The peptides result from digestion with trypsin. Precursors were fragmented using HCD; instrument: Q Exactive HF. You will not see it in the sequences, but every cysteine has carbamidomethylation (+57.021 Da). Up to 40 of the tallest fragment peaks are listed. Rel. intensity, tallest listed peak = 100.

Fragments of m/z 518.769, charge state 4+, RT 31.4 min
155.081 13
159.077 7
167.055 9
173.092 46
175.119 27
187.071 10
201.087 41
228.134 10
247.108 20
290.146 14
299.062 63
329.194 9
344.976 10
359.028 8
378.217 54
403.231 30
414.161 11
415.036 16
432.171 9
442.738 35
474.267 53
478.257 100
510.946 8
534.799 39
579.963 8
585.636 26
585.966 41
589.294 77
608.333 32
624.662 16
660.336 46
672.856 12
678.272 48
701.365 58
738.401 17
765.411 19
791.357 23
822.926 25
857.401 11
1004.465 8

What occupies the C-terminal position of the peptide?
R, arginine.

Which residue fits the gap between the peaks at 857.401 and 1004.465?
The residue mass of phenylalanine (F) is 147.068, which matches the gap of 147.064.

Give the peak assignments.
mz,ion
175.119,y1
329.194,y3
378.217,y8++
442.738,y9++
478.257,y10++
534.799,y11++
608.333,y12++
672.856,y13++
701.365,y14++
765.411,y15++
822.926,y16++
624.662,y18+++
201.087,b2
857.401,b8
1004.465,b9
738.401,y8-NH3
173.092,a2
155.081,int(GP)
159.077,int(GE-CO)
187.071,int(GE)
228.134,int(VQ)

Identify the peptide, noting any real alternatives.
AEVQDKGEFLAEGGGVRGPR, 0.99

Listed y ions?
y1, y3, y8, y9, y10, y11, y12, y13, y14, y15, y16 and y18.

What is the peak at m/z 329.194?
The peak at m/z 329.194 is the ion y3, which here means the last 3 residues (GPR), charge 1+.

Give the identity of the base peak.
m/z 478.257 is due to y10++, that is, the last 10 residues (AEGGGVRGPR), charge 2+.

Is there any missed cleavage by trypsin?
Yes; the enzyme missed 2, after K6 and R17.